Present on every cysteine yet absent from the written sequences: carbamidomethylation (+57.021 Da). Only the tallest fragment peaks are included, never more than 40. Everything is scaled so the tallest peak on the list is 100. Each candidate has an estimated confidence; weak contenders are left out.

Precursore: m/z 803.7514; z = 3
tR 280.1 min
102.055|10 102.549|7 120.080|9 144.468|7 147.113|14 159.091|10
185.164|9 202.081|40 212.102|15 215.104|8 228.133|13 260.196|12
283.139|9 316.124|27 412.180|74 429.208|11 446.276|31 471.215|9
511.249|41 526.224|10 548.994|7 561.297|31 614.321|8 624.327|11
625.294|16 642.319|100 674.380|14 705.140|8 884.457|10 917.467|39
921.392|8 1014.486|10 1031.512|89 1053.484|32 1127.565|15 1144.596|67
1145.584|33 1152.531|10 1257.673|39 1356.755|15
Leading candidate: NSNINVPNAEVLLNNEIDWLK, near certain
Modifications: none; Molecular formula: C106H169N29O35; Theoretical neutral mass: 2408.2336 Da; Explained intensity: 87%; Backbone bonds with an ion: 14 of 20; Protein: Ubiquitin carboxyl-terminal hydrolase 9X (USP9X, Q93008); Protein positions: 1388-1408; Stretches of unproven order: N1-S2, N5-V6, P7-E10, N15-E16
Fragment assignments:
102.055|10 [imm E] 102.549|7 [?] 120.080|9 [?] 144.468|7 [?] 147.113|14 [y1+] 159.091|10 [imm W]
185.164|9 [?] 202.081|40 [b2+] 212.102|15 [internal PN] 215.104|8 [?] 228.133|13 [internal NI] 260.196|12 [y2+]
283.139|9 [internal PNA] 316.124|27 [b3+] 412.180|74 [b4-NH3+] 429.208|11 [b4+] 446.276|31 [y3+] 471.215|9 [internal LNNE]
511.249|41 [internal PNAEV] 526.224|10 [b5-NH3+] 548.994|7 [?] 561.297|31 [y4+] 614.321|8 [a6+] 624.327|11 [?]
625.294|16 [b6-NH3+] 642.319|100 [b6+] 674.380|14 [y5+] 705.140|8 [?] 884.457|10 [y15++] 917.467|39 [y7+]
921.392|8 [?] 1014.486|10 [y8-NH3+] 1031.512|89 [y8+] 1053.484|32 [b10+] 1127.565|15 [y9-NH3+] 1144.596|67 [y9+]
1145.584|33 [?] 1152.531|10 [?] 1257.673|39 [y10+] 1356.755|15 [y11+]

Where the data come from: The sample derives from Homo sapiens. Acquired with HCD fragmentation.